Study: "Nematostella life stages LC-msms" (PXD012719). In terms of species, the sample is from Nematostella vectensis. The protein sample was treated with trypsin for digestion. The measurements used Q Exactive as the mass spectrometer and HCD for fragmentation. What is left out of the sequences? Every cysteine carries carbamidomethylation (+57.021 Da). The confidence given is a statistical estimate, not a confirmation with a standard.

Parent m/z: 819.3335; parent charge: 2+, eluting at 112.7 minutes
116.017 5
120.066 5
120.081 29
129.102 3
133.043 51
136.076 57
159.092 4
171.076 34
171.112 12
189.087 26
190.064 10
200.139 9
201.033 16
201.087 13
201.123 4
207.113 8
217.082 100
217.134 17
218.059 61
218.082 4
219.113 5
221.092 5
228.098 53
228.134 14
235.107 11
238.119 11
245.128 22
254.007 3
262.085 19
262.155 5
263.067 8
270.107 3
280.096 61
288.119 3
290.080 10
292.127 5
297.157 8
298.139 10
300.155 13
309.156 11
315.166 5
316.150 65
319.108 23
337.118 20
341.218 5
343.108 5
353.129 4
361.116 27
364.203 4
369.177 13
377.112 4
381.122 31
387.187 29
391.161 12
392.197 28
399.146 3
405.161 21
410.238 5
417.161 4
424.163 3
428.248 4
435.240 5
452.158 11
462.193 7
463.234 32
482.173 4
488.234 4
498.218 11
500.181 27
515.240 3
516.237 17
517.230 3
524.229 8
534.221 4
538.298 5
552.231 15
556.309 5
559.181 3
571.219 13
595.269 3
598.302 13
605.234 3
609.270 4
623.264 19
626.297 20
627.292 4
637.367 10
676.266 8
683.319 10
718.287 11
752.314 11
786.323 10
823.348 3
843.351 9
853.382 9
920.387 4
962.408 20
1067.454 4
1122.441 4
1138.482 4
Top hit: SEVAECPFFAYGCT
Certainty: 99%
Modified residues: only the fixed ones
Mass error: -0.8 ppm
Cleavages seen: 11 of 13
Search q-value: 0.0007
Protein's organism: Nematostella vectensis
Measured neutral mass: 1636.652 Da
Cleavage: one end was not made by the enzyme
Residues whose order the peaks leave open: S1-E2, P7-F8
Peak identities: {"120.07": "y1", "280.10": "y2", "337.12": "y3", "500.18": "y4", "571.22": "y5", "718.29": "y6", "962.41": "y8", "1122.44": "y9", "217.08": "b2", "316.15": "b3", "387.19": "b4", "516.24": "b5", "676.27": "b6", "920.39": "b8", "1067.45": "b9", "1138.48": "b10", "262.09": "y2-H2O", "319.11": "y3-H2O", "482.17": "y4-H2O", "298.14": "b3-H2O", "369.18": "b4-H2O", "498.22": "b5-H2O", "189.09": "a2", "488.23": "a5", "171.11": "VA internal", "190.06": "GC-CO internal", "201.09": "AE internal", "207.11": "AY-CO internal", "217.13": "PF-CO internal", "218.06": "GC internal", "219.11": "FA internal", "221.09": "YG internal", "235.11": "AY internal", "245.13": "PF internal", "290.08": "EC internal", "292.13": "AYG internal", "300.16": "EVA internal", "343.11": "AEC-H2O internal", "361.12": "AEC internal", "381.12": "YGC internal", "392.20": "PFF internal", "405.16": "CPF internal", "452.16": "AYGC internal", "463.23": "PFFA internal", "552.23": "CPFF internal", "626.30": "PFFAY internal", "683.32": "PFFAYG internal", "120.08": "Imm-F", "133.04": "Imm-C(cam)", "136.08": "Imm-Y"}